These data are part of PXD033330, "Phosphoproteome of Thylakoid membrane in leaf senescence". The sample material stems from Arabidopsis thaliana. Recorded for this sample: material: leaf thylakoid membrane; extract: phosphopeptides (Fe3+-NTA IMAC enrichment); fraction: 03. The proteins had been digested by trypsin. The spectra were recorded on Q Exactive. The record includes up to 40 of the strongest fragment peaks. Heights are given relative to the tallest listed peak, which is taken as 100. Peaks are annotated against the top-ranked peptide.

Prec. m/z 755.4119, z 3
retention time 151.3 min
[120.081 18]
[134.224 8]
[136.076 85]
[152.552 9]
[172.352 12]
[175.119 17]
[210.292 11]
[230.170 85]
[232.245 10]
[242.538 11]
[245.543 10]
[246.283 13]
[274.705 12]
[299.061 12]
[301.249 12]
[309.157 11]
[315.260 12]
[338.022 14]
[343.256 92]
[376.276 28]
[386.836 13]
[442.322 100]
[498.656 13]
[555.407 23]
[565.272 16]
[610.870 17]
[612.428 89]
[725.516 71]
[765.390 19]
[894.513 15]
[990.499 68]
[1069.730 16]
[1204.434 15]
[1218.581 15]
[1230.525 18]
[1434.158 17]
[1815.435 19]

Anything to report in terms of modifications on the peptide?
Yes. Modification(s): a TMT 6/10/11-plex tag on the N-terminus.

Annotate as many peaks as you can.
immonium F = 120.081, immonium Y = 136.076, y1 = 175.119, intact tag = 230.170, a1 = 315.260, b1 = 343.256, b2 = 442.322, b3 = 555.407, y4 = 565.272, b4 = 612.428, b5 = 725.516, y6 = 765.390, y8 = 990.499

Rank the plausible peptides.
#1 (+229.16)-IVIGLYGDDVPQTVENFR, probability 0.99

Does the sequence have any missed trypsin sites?
No, none.

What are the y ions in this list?
y1, y4, y6 and y8.